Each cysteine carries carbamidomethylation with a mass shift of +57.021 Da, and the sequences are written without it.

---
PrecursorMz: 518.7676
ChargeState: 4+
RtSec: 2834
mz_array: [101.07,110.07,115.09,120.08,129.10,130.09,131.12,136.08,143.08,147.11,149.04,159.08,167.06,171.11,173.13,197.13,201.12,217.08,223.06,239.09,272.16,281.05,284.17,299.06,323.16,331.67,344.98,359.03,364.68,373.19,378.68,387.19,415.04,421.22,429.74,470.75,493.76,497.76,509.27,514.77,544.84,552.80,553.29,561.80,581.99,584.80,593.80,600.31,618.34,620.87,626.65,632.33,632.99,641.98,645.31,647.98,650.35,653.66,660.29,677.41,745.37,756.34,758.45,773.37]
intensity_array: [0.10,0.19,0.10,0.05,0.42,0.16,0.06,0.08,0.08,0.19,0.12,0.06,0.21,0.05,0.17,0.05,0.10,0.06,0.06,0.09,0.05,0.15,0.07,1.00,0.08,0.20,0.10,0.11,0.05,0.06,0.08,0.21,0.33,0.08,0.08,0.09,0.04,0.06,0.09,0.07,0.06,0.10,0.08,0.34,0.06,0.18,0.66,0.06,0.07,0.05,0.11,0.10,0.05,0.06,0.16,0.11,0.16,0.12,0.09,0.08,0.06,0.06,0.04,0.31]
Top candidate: LCRTNQIGTVNDRLM[Oxidation]HK
Match confidence: confident, 99%
Modified residues: oxidation on M15; Molecular formula: C84H146N30O27S2; Calculated monoisotopic mass: 2071.0415 Da; Precursor error: -0.1 ppm; Intensity explained: 44%; Backbone bonds with an ion: 8 of 16; Order not fixed by the main ion series: R3-N5, G8-T9, V10-M15
Fragment assignments: 101.07 Imm-Q; 110.07 Imm-H; 129.10 y1-H2O; 130.09 y1-NH3; 147.11 y1; 272.16 internal IGT; 284.17 y2; 323.16 b5^2; 378.68 b6-NH3^2; 387.19 b6^2; 514.77 y8^2; 561.80 y10-CH4SO^2; 584.80 y10-H2O^2; 593.80 y10^2; 600.31 y15^3; 618.34 y11-CH4SO^2; 645.31 b5; 650.35 y11^2; 653.66 y16^3; 745.37 a6; 756.34 b6-NH3; 773.37 b6

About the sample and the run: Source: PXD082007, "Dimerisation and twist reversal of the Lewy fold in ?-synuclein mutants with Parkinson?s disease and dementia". Organism(s): Homo sapiens. Experimental condition: material: brain; extract: sarkosyl-insoluble fraction; method: label-free LC-MS/MS, Q Exactive Plus. Digestion: trypsin. Fragmentation: HCD.